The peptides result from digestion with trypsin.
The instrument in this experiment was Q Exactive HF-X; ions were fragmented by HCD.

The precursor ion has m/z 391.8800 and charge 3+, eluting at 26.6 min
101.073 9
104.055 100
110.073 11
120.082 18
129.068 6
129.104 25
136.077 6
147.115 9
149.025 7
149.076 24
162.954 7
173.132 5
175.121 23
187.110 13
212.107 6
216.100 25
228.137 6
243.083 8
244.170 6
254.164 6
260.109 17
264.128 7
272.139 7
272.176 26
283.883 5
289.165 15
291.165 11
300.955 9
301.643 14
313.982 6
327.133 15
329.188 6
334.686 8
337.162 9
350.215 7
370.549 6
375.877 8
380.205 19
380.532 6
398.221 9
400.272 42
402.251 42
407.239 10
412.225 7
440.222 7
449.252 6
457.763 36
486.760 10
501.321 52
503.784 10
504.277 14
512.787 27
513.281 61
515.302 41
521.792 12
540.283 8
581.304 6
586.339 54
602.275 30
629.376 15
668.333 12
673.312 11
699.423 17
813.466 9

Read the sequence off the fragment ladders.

The precursor's neutral mass is 1172.618 Da, given m/z 391.8800 and charge 3+.

Reading the y ions from the C-terminus, with water plus a proton (19.018) as the start:
y1 175.121: +156.103 = R
y2 272.176: +97.055 = P
y3 400.272: +128.096 = K
y4 515.302: +115.030 = D
y5 586.339: +71.037 = A
y6 699.423: +113.084 = L/I
y7 813.466: +114.043 = N
What is left from the last y ion to MH+: 360.16 = a gap, not read here

That gives <gap 360.16>NLADKPR; these steps do not settle the rest. I and L are not distinguished.

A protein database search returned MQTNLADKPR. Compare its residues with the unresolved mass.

MQT accounts for the 360.16 gap (calc. 360.147).
Its calculated mass is 1172.597 Da, and the precursor gives 1172.618.

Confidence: 99%
Interpreted peaks: 101.073 = immonium Q | 104.055 = immonium M | 175.121 = y1 | 216.100 = internal TN | 228.137 = internal NL | 243.083 = b2-NH3 | 260.109 = b2 | 272.176 = y2 | 329.188 = internal TNL | 350.215 = y6++ | 400.272 = y3 | 407.239 = y7++ | 412.225 = internal ADKP | 449.252 = y8-NH3++ | 457.763 = y8++ | 512.787 = y9-H2O++ | 513.281 = y9-NH3++ | 515.302 = y4 | 521.792 = y9++ | 586.339 = y5 | 699.423 = y6 | 813.466 = y7
Likely co-fragmented peptide: RPGSM[Oxidation]GAVINR (3+, m/z 391.88): 254.164 = b2 | 289.165 = y2 | 398.221 = b4 | 402.251 = y3 | 501.321 = y4 | 602.275 = b6 | 629.376 = y6